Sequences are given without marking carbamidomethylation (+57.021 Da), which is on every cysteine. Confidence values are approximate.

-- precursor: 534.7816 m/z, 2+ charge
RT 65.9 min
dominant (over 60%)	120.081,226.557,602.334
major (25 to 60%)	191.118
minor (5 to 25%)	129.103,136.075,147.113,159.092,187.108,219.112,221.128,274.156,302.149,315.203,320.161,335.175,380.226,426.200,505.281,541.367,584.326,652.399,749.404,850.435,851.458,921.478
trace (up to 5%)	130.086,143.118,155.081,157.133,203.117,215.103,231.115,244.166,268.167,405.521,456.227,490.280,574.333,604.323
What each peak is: 147.113: y_1 +K; 335.175: y_3 +GM; 505.281: y_5 +GI; 602.334: y_6 +P; 749.404: y_7 +F; 921.478: y_9 +AT; 219.112: b_2 +FA; 320.161: b_3 +T; 129.103: y_1-H2O; 130.086: y_1-NH3; 302.149: b_3-H2O; 191.118: a_2; 155.081: int. PG; 268.167: int. PGI; 456.227: int. PGIGM; 120.081: imm(F)
Sequence: FATFPGIGMK, probability 0.99
Modified residues: none | Elemental formula: C51H77N11O12S | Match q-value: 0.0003 | Source protein: Pyruvate decarboxylase (FOMPIDRAFT_1025354, S8DTF3) | Location: 338-347

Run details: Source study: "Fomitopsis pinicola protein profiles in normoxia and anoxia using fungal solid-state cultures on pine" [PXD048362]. Source species: Fomitopsis pinicola. The sample was digested using trypsin. Measured on Orbitrap Exploris 480.